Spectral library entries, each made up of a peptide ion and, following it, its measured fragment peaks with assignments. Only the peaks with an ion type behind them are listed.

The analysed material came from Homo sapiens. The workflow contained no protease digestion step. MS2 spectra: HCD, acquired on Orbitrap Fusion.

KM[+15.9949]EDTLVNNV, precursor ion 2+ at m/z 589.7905
(84.080,228) Imm-K-NH3
(86.096,173) Imm-L/I
(87.055,142) Imm-N
(212.139,69) b2-CH4SO
(214.118,85) y2-H2O
(215.102,141) y2-NH3
(229.093,197) int NN
(232.129,296) y2
(276.137,69) b2
(277.085,51) int M[+15.9949]E
(328.161,51) y3-H2O
(329.145,245) y3-NH3
(346.172,375) y3
(392.111,49) int M[+15.9949]ED
(405.179,51) b3
(417.207,101) b7^2
(428.214,62) y4-NH3
(445.241,82) y4
(456.209,63) b4-CH4SO
(520.207,112) b4
(522.738,83) b9-NH3^2
(531.251,507) b9^2
(580.785,224) prec-H2O^2
(581.278,659) prec-NH3^2
(603.244,119) b5-H2O
(621.254,221) b5
(642.346,88) y6-NH3
(670.340,142) b6-CH4SO
(706.346,72) a6
(716.328,111) b6-H2O
(734.339,927) b6
(769.409,160) b7-CH4SO
(805.410,53) a7
(815.395,81) b7-H2O
(833.407,999) b7
(883.453,71) b8-CH4SO
(947.449,403) b8
(1061.494,100) b9
Confidence: secure

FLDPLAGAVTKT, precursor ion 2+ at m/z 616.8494
(86.096,478) Imm-L/I
(120.081,999) Imm-F
(230.150,129) y2-H2O
(233.165,658) a2
(242.150,68) int LAG
(248.161,65) y2
(261.160,263) b2
(326.172,56) int LDP
(349.209,60) y3
(376.187,248) b3
(410.240,80) int PLAGA
(429.259,77) y9^2
(486.772,96) y10^2
(509.309,63) int PLAGAV
(576.336,148) y6
(607.841,119) prec-H2O^2
(608.333,74) prec-NH3^2
(647.373,146) y7
(657.363,61) b6
(857.508,528) y9
(972.536,577) y10
Confidence: secure

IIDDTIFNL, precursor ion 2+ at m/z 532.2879
(86.097,999) Imm-L/I
(87.056,124) Imm-N
(120.082,810) Imm-F
(132.103,270) y1
(187.146,36) int TI-CO
(199.183,316) a2
(215.141,43) int TI
(217.084,33) int DT
(227.178,181) b2
(228.137,38) y2-H2O
(229.121,172) y2-NH3
(231.064,50) int DD
(233.167,30) int IF-CO
(246.147,298) y2
(261.163,32) int IF
(262.121,198) int FN
(314.102,219) int DDT-H2O
(332.113,185) int DDT
(342.206,43) b3
(344.149,48) int IDD
(375.207,28) y3-H2O
(376.191,169) y3-NH3
(393.218,204) y3
(445.198,185) int IDDT
(457.235,55) b4
(523.288,38) prec-H2O^2
(523.782,98) prec-NH3^2
(530.289,39) a5
(540.273,180) b5-H2O
(558.284,302) b5
(643.374,41) a6
(653.358,170) b6-H2O
(671.369,374) b6
(705.354,79) y6-NH3
(800.428,58) b7-H2O
(818.439,172) b7
(820.386,37) y7-NH3
(837.408,64) y7
(914.472,31) b8-H2O
(915.460,52) b8-NH3
(932.483,198) b8
(933.472,228) y8-NH3
Confidence: secure

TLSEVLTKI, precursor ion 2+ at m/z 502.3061
(84.044,34) Imm-E-H2O
(84.081,130) Imm-K-NH3
(86.096,272) Imm-L/I
(132.102,83) y1
(173.129,26) int LS-CO
(185.165,17) int VL-CO
(187.144,999) a2
(189.087,46) int SE-CO
(197.129,13) b2-H2O
(201.123,28) int LS
(212.140,29) int TK-H2O
(213.160,15) int VL
(215.139,337) b2
(217.082,184) int SE
(229.118,14) int EV
(230.150,142) int TK
(243.171,15) y2-NH3
(260.197,125) y2
(284.161,20) b3-H2O
(298.140,16) int SEV-H2O
(302.171,27) b3
(314.208,17) int VLT
(316.151,131) int SEV
(343.234,36) y3-H2O
(361.245,108) y3
(413.204,26) b4-H2O
(427.753,17) b8-H2O^2
(429.236,40) int LSEV
(431.214,21) b4
(436.759,184) b8^2
(443.265,15) y8-NH3^2
(474.329,83) y4
(493.301,147) prec-H2O^2
(512.272,45) b5-H2O
(530.283,67) b5
(573.398,61) y5
(625.357,17) b6-H2O
(643.368,22) b6
(702.439,48) y6
(726.403,30) b7-H2O
(744.415,50) b7
(771.461,25) y7-H2O
(789.472,694) y7
(872.509,95) b8
(902.555,20) y8
Confidence: secure